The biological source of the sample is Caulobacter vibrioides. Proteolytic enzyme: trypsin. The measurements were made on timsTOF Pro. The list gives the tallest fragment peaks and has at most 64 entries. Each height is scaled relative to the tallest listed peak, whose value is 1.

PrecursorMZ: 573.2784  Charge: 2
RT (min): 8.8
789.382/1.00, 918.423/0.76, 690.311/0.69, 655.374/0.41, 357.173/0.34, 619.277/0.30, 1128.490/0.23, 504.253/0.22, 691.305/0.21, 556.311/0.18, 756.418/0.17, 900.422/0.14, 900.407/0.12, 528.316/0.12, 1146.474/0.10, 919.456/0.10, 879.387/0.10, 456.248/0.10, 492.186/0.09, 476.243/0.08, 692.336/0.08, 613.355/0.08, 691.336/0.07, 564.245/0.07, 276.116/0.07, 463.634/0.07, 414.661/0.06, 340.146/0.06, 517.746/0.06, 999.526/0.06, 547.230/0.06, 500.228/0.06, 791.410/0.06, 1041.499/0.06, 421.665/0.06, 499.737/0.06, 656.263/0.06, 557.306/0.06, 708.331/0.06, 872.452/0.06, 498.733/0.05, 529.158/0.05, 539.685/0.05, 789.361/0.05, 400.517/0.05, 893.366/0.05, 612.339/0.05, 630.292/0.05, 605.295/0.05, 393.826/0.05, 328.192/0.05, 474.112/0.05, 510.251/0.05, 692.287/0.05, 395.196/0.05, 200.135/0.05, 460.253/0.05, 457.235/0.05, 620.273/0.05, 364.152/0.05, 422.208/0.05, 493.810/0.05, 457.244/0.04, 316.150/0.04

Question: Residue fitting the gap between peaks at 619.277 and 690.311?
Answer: Taking the difference yields 71.034, in agreement with alanine (A), residue mass 71.037.

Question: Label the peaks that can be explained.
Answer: y5 504.253; y6 +D 619.277; y7 +A 690.311; y8 +V 789.382; y8++ 395.196; y9 +E 918.423; b3 +NLE 357.173; b4 +V 456.248; b9 900.407; y9-H2O 900.422; b3-NH3 340.146; b5-NH3 510.251

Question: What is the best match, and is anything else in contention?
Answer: NLEVADNSGAR, 99%

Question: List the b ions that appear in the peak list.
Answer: b3, b4 and b9.

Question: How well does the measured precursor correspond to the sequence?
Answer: The calculated m/z is 573.2809, so the error is -4.4 ppm.

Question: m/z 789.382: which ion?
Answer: m/z 789.382 is labelled y8, which refers to the last 8 residues (VADNSGAR), charge 1+.